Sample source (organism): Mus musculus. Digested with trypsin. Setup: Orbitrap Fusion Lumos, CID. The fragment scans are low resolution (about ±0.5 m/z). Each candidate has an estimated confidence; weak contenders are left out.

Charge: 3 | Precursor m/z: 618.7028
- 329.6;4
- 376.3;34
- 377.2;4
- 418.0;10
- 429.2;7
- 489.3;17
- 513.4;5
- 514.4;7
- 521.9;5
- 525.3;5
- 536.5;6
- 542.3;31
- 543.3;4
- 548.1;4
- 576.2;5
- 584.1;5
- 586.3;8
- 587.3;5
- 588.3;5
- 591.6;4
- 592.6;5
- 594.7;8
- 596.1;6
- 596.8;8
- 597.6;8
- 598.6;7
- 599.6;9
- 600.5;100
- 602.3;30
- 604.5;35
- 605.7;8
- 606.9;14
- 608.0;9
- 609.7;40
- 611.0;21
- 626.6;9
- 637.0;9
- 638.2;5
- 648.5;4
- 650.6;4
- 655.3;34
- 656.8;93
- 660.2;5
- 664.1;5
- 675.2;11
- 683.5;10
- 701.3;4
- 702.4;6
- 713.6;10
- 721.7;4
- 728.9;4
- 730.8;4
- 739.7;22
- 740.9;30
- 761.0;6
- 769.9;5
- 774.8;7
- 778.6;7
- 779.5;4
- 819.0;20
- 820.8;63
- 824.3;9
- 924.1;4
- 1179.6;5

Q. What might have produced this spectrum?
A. TDVLILPEAVQWIK(tmt)
Reliability: secure, 99%

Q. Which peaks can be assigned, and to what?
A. 376.3 y1+, 489.3 y2+, 600.5 y8++, 656.8 y9++, 713.6 y10++, 429.2 b4+, 542.3 b5+, 655.3 b6+, 1179.6 b11+, 683.5 b12++, 739.7 b13++, 377.2 y1+ iso1, 543.3 b5+ iso1

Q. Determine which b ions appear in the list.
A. b4, b5, b6, b11, b12 and b13.

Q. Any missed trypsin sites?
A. No missed sites.